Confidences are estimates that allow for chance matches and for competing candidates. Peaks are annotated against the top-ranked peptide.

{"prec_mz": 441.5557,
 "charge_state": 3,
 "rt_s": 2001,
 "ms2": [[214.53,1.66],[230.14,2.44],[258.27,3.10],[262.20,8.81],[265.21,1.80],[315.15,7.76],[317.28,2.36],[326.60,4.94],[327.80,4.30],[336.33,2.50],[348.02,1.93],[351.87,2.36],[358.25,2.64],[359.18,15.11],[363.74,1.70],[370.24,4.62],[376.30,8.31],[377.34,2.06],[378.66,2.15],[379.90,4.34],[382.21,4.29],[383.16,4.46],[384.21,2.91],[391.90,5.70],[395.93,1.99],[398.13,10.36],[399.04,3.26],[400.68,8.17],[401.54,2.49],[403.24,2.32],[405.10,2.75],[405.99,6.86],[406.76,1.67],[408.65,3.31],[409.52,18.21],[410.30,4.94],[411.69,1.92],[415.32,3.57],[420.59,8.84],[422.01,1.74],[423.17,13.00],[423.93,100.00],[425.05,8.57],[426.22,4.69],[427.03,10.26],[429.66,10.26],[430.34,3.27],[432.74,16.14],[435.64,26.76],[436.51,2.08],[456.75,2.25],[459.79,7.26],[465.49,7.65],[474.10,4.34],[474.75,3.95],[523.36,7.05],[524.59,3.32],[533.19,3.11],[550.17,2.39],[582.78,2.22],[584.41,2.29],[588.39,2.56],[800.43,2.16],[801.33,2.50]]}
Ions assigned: y1 +K[TMT6plex] 376.30, y2 +M[Oxidation] 523.36, y2²⁺ 262.20, y4²⁺ +SE 370.24, b2 +TR 258.27, b5 +PND 584.41, b7 +SE 800.43, b7²⁺ 400.68, y1-NH3 359.18, a2 230.14, precursor-H2O³⁺ 435.64, y1 M+1 377.34
Call: TRPNDSEM[Oxidation]K[TMT6plex]
ID confidence: strong, 90%
Modified residues: oxidation on M8 and a TMT 6/10/11-plex tag on K9 | Elemental formula: C50[13C]4H92N15[15N]O20S | Error: -3.5 ppm | Intensity explained: 21% | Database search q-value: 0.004 | From protein: Myb-binding protein 1A (Mybbp1a, Q7TPV4) | Location: 61-69 | Residues the ladder does not order: T1-R2, P3-D5, S6-E7

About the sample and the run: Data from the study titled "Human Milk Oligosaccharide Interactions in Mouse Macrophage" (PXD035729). The sample material stems from Mus musculus. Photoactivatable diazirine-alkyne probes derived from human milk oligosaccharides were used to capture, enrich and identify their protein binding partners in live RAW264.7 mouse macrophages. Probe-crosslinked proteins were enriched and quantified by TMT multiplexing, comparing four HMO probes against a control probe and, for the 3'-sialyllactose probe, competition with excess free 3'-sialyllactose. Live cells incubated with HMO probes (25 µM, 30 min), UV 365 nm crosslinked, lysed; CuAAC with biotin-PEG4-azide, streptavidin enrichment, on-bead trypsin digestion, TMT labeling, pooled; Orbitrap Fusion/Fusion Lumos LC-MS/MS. Experimental condition: strain: RAW 264.7; material: macrophage cells; extract: streptavidin enrichment of probe-crosslinked proteins. The protease here was trypsin. Fragmentation mode: CID. Fragments were measured at unit resolution, so match them within 0.5 m/z.